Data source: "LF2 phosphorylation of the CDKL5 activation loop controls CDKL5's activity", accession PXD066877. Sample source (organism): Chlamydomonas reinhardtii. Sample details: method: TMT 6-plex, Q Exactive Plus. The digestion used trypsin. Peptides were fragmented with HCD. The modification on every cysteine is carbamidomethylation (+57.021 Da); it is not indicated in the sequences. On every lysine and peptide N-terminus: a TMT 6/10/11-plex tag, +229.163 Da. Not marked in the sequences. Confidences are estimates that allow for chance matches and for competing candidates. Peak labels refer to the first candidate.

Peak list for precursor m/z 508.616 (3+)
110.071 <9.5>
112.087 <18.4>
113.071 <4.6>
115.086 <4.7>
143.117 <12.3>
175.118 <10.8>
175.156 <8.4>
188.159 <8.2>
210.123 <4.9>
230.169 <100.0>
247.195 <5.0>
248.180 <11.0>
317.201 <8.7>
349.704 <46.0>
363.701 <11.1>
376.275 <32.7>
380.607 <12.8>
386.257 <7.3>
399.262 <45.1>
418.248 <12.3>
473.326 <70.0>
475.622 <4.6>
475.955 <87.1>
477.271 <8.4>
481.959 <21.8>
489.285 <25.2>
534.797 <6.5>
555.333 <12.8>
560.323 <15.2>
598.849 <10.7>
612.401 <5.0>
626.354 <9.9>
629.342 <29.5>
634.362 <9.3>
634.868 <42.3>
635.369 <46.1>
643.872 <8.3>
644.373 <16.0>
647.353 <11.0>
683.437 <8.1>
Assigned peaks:
376.275  y1 +K
473.326  y2 +P
399.262  y5++ +PAR
317.201  b1 +S
418.248  b2 +T
489.285  b3 +A
560.323  b4 +A
612.401  y3-NH3
683.437  y4-NH3
555.333  y9-H3PO4++
629.342  b5-H3PO4
477.271  b8-H3PO4++
475.955  precursor-H3PO4+++
112.087  R-NH3 immonium
230.169  tag ion
Best candidate: STAAS(ph)PARPK
Posterior probability: 99%
Modifications: phosphorylation on S5 | Elemental formula: C57[13C]8H113N16[15N]2O21P | Intensity explained: 58% | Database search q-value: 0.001 | From protein: Guanylate cyclase domain-containing protein (CHLRE_01g030500v5, A0A2K3E6N8) | Location: 978-987 | Organism: Chlamydomonas reinhardtii | Precursor neutral mass: 1522.826 Da | Residues whose order the peaks leave open: P6-R8